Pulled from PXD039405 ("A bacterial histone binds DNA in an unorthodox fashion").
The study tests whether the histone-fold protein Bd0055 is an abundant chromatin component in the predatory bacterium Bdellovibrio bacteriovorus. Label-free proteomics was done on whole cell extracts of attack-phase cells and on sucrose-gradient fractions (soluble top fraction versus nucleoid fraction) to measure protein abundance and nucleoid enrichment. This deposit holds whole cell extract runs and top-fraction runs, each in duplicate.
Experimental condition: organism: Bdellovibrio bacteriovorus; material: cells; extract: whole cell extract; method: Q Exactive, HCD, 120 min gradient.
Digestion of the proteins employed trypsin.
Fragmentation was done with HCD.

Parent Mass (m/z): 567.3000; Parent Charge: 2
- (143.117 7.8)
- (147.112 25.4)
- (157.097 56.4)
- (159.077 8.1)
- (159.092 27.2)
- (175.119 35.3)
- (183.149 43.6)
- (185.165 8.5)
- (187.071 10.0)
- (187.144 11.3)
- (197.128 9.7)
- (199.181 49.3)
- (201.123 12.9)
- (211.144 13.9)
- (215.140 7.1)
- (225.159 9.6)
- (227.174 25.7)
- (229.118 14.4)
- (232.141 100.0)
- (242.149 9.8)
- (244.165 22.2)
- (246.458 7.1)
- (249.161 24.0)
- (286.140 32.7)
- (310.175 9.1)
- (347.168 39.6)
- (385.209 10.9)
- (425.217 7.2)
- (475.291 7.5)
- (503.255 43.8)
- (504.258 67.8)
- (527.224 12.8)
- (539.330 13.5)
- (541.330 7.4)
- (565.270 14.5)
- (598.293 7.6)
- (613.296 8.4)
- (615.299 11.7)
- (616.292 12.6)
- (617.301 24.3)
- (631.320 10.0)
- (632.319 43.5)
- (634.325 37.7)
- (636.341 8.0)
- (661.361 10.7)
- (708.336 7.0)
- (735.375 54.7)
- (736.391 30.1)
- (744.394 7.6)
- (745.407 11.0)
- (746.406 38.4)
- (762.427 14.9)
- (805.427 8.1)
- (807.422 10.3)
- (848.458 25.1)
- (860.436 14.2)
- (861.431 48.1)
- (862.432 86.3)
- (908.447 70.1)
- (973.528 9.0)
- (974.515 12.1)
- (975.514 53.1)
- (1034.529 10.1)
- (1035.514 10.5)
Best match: VGELGIEFNR
Certainty: very high, 99%
Modifications: none | Elemental formula: C50H80N14O16 | Monoisotopic mass: 1132.5877 Da | Mass error: -2.0 ppm | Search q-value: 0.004 | Order not fixed by the main ion series: G5-I6, E7-N9
Annotation:
157.097	b2
175.119	y1
286.140	b3
565.270	y4
735.375	y6
848.458	y7
1034.529	y9